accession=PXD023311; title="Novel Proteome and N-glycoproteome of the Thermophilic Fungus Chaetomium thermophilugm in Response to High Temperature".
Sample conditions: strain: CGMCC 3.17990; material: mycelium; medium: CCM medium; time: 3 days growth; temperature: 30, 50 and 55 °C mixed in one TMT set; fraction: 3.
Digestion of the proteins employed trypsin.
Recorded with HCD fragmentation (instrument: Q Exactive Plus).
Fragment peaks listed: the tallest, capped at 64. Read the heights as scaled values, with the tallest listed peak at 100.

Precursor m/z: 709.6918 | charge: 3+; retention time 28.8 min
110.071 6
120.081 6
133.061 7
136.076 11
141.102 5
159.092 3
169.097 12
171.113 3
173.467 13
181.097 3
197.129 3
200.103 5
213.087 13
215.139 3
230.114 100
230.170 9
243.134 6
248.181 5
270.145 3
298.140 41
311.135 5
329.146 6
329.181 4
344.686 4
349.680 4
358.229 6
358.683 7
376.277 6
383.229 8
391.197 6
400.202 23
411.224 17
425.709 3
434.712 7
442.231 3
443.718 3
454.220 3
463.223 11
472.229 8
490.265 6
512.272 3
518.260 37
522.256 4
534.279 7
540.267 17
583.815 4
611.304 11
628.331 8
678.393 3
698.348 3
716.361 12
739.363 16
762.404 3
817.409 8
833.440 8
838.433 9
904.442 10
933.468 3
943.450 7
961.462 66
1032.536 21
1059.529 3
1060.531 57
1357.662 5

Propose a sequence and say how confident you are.
(+229.16)-GAC(+57.02)PTTSGVPAEIEAQVPN (0.99)

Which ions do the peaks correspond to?
y1 = 133.061, PA-CO internal = 141.102, PA internal = 169.097, VP internal = 197.129, AQ internal = 200.103, y2-NH3 = 213.087, EI-CO internal = 215.139, y2 = 230.114, cleaved tag = 230.170, EI internal = 243.134, PAE internal = 298.140, EAQ-H2O internal = 311.135, EAQ internal = 329.146, y3 = 329.181, b2 = 358.229, PAEI internal = 411.224, IEAQ internal = 442.231, a3 = 490.265, b3 = 518.260, PAEIE internal = 540.267, PAEIEA internal = 611.304, b5-H2O = 698.348, b5 = 716.361, b6 = 817.409, b7 = 904.442, a8 = 933.468, b8-H2O = 943.450, b8 = 961.462, a9 = 1032.536, b9 = 1060.531, b12 = 1357.662

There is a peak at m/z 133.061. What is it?
The peak at m/z 133.061 is the ion y1, which here means the last residue (N), charge 1+.